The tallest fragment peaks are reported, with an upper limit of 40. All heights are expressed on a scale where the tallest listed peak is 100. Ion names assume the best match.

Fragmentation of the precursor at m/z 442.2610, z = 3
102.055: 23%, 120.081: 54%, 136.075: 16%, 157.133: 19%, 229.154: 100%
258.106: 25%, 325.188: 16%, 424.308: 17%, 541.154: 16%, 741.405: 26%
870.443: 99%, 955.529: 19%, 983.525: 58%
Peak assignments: 229.15 y(2)+, 741.41 b(6)+, 870.44 b(7)+, 983.53 b(8)+, 325.19 int. PLN, 102.06 immonium E
Top candidate: M(ox)LRPLNELLPL
Confidence: moderate, 80%
Precursor neutral mass: 1323.761 Da

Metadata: The proteins were cleaved with trypsin. Instrument for these spectra: Q Exactive Plus.